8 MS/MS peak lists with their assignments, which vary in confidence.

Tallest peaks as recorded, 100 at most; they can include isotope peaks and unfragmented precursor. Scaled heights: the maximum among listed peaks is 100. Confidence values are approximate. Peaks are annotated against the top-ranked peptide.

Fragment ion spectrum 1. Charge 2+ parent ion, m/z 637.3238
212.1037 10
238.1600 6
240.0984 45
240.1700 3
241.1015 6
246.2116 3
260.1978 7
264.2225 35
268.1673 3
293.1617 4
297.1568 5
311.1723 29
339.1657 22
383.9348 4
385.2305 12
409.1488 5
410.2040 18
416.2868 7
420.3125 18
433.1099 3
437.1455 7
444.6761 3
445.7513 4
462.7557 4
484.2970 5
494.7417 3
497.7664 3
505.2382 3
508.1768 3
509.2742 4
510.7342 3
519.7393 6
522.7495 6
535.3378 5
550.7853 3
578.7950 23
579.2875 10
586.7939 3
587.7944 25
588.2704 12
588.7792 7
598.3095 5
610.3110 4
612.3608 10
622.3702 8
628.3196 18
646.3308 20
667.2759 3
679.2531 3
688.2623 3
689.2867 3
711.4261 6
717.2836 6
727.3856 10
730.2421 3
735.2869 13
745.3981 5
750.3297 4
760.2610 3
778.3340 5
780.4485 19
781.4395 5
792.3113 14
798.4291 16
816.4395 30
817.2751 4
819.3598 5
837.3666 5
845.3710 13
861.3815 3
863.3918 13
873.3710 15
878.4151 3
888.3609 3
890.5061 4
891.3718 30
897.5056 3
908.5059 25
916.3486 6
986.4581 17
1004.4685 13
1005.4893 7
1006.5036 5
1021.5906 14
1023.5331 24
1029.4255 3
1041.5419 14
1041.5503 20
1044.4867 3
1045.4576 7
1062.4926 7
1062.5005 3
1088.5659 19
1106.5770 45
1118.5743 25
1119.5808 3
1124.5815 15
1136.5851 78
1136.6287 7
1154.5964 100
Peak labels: 238.1600 -> y2; 240.1700 -> a3; 268.1673 -> b3; 385.2305 -> y3; 484.2970 -> y4; 494.7417 -> y8-H2O²⁺; 612.3608 -> y5; 628.3196 -> precursor-H2O²⁺; 711.4261 -> y6; 780.4485 -> y7-H3PO4; 861.3815 -> y7-NH3; 878.4151 -> y7; 908.5059 -> y8-H3PO4; 1021.5906 -> y9-H3PO4
First choice: GPLQS[+79.9663]VQVFGR[+6.0201]
Estimated confidence: 0.90

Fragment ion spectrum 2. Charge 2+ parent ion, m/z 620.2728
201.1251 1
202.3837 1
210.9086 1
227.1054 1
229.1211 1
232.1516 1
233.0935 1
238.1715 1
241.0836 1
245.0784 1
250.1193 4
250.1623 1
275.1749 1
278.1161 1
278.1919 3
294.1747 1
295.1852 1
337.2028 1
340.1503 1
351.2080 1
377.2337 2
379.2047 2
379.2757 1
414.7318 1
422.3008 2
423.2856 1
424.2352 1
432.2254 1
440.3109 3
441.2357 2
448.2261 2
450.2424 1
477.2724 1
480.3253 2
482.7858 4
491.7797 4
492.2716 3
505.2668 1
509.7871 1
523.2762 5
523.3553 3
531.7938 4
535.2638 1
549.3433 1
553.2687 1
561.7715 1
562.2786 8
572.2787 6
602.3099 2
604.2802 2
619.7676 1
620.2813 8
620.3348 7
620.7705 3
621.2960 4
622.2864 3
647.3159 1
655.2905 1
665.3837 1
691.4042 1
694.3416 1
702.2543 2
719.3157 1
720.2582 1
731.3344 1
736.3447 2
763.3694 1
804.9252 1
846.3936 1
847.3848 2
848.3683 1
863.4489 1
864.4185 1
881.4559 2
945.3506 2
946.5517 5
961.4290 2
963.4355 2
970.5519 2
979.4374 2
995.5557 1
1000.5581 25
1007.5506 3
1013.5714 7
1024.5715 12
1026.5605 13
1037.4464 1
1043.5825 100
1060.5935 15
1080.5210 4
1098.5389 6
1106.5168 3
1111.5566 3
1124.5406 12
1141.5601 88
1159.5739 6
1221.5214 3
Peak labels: 232.1516 -> b2-H2O; 250.1623 -> b2; 351.2080 -> a3; 379.2047 -> b3; 422.3008 -> y3-H2O; 423.2856 -> y3-NH3; 440.3109 -> y3; 448.2261 -> b4-H3PO4; 535.2638 -> b5-H3PO4; 694.3416 -> y5; 702.2543 -> b6-H3PO4; 763.3694 -> y6-H3PO4; 961.4290 -> b8-H3PO4; 979.4374 -> y8-H3PO4
First choice: R[+6.0201]SES[+79.9663]SS[+79.9663]PR[+6.0201]R[+6.0201]
Estimated confidence: 0.75
Competing matches: R[+6.0201]SESS[+79.9663]S[+79.9663]PR[+6.0201]R[+6.0201], 0.10

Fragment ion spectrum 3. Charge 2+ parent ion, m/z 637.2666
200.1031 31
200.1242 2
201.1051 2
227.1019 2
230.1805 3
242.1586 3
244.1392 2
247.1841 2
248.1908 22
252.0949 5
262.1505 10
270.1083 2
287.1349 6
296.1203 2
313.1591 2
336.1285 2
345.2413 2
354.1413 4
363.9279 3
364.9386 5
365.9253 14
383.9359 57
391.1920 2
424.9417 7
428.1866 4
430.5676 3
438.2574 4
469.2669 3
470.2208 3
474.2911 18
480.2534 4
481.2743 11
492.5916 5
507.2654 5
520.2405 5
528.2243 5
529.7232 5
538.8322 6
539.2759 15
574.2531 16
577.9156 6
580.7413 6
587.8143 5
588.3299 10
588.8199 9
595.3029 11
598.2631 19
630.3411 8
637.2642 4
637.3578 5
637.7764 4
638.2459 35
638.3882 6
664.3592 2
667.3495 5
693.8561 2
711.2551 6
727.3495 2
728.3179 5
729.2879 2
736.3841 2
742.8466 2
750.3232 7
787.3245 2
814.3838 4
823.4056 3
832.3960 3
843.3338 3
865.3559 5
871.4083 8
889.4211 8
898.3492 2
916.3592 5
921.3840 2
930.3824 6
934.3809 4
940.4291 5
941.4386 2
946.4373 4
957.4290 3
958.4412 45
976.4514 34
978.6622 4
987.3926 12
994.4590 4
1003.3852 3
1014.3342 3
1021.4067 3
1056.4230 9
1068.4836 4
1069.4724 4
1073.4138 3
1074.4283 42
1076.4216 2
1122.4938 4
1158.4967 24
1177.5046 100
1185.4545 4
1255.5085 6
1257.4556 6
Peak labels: 200.1031 -> b2; 201.1051 -> b2 iso1; 230.1805 -> y2-H2O; 248.1908 -> y2; 270.1083 -> b3-NH3; 287.1349 -> b3; 474.2911 -> y4; 630.3411 -> y6-H3PO4; 637.2642 -> precursor²⁺; 728.3179 -> y6; 832.3960 -> y8-H3PO4; 889.4211 -> y9-H3PO4; 930.3824 -> y8; 976.4514 -> y10-H3PO4; 987.3926 -> y9; 1056.4230 -> y10-H2O; 1074.4283 -> y10; 1185.4545 -> y11-NH3
First choice: AQSGSDSS[+79.9663]PEPK[+4.0251]
Estimated confidence: 0.70
Competing matches: AQSGSDS[+79.9663]SPEPK[+4.0251], 0.30

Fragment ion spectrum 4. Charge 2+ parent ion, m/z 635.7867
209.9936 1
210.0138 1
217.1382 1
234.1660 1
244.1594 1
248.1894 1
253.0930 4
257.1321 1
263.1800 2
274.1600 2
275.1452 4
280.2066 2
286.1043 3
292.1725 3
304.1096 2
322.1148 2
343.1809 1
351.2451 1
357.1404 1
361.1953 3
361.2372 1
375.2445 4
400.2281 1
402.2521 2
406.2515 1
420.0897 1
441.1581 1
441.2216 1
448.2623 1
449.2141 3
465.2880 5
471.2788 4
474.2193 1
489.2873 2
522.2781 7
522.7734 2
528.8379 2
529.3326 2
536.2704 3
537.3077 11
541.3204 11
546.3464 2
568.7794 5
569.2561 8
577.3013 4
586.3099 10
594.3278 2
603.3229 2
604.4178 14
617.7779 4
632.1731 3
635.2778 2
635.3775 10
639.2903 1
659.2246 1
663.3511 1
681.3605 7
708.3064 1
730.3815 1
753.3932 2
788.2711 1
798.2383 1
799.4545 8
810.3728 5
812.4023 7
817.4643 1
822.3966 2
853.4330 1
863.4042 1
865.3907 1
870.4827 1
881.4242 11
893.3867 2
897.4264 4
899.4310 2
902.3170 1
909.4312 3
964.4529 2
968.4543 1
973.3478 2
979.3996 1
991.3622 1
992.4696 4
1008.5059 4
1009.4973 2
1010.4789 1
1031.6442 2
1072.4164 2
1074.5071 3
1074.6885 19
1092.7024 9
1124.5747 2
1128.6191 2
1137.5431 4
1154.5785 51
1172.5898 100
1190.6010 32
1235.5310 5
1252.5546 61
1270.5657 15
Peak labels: 263.1800 -> y2-NH3; 274.1600 -> b2-H2O; 275.1452 -> b2-NH3; 280.2066 -> y2; 292.1725 -> b2; 351.2451 -> y3; 361.1953 -> b3-H3PO4; 441.1581 -> b3-H2O; 441.2216 -> y8-H3PO4²⁺; 448.2623 -> y4-NH3; 465.2880 -> y4; 522.2781 -> y9-H3PO4²⁺; 577.3013 -> y5-NH3; 594.3278 -> y5; 659.2246 -> b5-H2O; 663.3511 -> y6-H2O; 681.3605 -> y6; 708.3064 -> b6-H3PO4; 788.2711 -> b6-H2O; 812.4023 -> y7; 881.4242 -> y8-H3PO4; 893.3867 -> b8-H3PO4; 902.3170 -> b7-H2O; 973.3478 -> b8-H2O; 979.3996 -> y8; 991.3622 -> b8; 1072.4164 -> b9-H2O; 1270.5657 -> precursor
First choice: ER[+6.0201]S[+79.9663]MSENAVR[+6.0201]
Estimated confidence: 0.90

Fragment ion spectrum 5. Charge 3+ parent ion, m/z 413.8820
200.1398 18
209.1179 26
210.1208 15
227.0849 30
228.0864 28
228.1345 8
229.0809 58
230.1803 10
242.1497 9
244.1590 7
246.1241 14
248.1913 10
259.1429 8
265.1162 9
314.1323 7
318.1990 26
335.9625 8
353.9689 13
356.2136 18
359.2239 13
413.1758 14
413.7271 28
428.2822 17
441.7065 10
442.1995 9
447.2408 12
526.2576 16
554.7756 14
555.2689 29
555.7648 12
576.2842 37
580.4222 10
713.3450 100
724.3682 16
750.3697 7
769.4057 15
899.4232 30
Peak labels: 200.1398 -> int. QV-CO; 228.1345 -> int. QV; 242.1497 -> b2; 318.1990 -> y2; 441.7065 -> y6-NH3²⁺; 447.2408 -> y3; 554.7756 -> y8-H2O²⁺; 555.2689 -> y8-NH3²⁺; 576.2842 -> y4; 713.3450 -> y5; 899.4232 -> y6
First choice: IQVWHEEHR[+6.0201]
Estimated confidence: 0.99

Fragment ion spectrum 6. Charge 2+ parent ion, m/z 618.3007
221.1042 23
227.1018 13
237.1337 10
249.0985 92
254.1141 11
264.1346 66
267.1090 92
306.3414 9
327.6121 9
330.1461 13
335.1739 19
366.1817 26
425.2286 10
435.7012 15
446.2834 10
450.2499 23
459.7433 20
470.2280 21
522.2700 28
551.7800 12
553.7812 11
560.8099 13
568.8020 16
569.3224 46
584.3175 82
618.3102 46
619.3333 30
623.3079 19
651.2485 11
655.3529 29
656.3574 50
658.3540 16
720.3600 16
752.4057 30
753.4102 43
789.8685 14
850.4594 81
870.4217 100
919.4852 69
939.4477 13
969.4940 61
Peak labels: 249.0985 -> b2-H2O; 267.1090 -> b2; 366.1817 -> b3; 553.7812 -> y10²⁺; 870.4217 -> y8; 969.4940 -> y9
First choice: EHVGTDQFGNK[+4.0251]
Estimated confidence: 0.60

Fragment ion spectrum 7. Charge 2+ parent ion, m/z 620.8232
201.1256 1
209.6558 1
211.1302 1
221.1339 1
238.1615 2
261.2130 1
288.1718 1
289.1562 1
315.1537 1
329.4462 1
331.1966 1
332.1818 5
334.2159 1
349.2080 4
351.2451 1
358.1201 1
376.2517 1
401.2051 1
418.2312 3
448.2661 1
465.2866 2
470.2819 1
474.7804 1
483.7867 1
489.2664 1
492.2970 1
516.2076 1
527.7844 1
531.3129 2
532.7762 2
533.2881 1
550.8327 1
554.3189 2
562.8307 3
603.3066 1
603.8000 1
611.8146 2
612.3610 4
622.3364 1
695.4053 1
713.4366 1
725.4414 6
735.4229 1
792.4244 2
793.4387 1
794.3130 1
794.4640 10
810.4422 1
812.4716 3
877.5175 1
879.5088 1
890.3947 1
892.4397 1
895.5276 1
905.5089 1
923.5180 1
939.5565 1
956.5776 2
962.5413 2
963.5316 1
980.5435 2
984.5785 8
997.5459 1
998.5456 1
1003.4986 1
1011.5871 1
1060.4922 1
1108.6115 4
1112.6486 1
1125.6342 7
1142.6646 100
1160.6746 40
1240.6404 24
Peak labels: 221.1339 -> y2-NH3; 238.1615 -> y2; 315.1537 -> b4²⁺; 331.1966 -> b2-H2O; 332.1818 -> b2-NH3; 334.2159 -> y3-NH3; 349.2080 -> b2; 351.2451 -> y3; 418.2312 -> b3-H3PO4; 448.2661 -> y4-NH3; 465.2866 -> y4; 516.2076 -> b3; 527.7844 -> y8²⁺; 531.3129 -> b4-H3PO4; 611.8146 -> precursor-H2O²⁺; 612.3610 -> y5; 725.4414 -> y6; 792.4244 -> b6-H3PO4; 794.4640 -> y7-H3PO4; 890.3947 -> b6; 892.4397 -> y7; 905.5089 -> b7-H3PO4; 956.5776 -> y8-H3PO4; 962.5413 -> b8-H3PO4; 1003.4986 -> b7; 1240.6404 -> precursor
First choice: WR[+6.0201]S[+79.9663]IFNLGR[+6.0201]
Estimated confidence: 0.99

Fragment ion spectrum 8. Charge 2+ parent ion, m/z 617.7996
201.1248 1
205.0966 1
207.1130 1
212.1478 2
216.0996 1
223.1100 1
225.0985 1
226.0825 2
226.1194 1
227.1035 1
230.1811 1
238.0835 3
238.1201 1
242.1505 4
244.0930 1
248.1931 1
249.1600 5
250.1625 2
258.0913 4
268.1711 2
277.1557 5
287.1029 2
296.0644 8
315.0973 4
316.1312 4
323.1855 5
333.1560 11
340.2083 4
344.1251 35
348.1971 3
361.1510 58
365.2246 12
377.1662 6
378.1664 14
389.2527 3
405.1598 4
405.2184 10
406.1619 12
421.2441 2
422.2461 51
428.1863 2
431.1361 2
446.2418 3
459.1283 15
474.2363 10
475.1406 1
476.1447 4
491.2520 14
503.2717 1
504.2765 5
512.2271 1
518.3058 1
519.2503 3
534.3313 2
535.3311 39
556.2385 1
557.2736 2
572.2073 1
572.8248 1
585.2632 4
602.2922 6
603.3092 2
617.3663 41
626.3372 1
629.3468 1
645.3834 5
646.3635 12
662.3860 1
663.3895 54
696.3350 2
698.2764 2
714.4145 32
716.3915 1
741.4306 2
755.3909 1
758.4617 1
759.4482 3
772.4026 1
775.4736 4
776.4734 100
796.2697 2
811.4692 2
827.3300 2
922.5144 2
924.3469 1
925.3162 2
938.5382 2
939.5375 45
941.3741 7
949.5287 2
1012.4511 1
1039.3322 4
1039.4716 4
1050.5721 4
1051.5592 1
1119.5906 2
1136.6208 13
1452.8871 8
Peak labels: 242.1505 -> int. LQ; 249.1600 -> int. YL-CO; 250.1625 -> y2-H2O; 268.1711 -> y2; 277.1557 -> int. YL; 296.0644 -> b2; 348.1971 -> y3-NH3; 361.1510 -> b3-H3PO4; 365.2246 -> y3; 405.2184 -> y4-NH3; 422.2461 -> y4; 431.1361 -> a3; 459.1283 -> b3; 474.2363 -> b4-H3PO4; 518.3058 -> y5-NH3; 535.3311 -> y5; 572.2073 -> b4; 602.2922 -> b5-H3PO4; 645.3834 -> y6-H2O; 646.3635 -> y6-NH3; 663.3895 -> y6; 758.4617 -> y7-H2O; 759.4482 -> y7-NH3; 772.4026 -> b7-H3PO4; 776.4734 -> y7; 922.5144 -> y8-NH3; 939.5375 -> y8; 1050.5721 -> y9-NH3
First choice: S[+79.9663]QYLQLGPSR[+6.0201]
Estimated confidence: 0.99

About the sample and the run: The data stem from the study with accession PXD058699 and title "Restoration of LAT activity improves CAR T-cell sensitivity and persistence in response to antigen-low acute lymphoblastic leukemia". The sample is from Homo sapiens. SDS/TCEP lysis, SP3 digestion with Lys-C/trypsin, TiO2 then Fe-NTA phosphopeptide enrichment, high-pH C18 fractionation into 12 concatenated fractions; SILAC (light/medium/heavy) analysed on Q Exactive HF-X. Digestion protease: trypsin. For these measurements the instrument was Q Exactive HF-X. Fragments with a clear isotope pattern were recalculated as singly charged ions.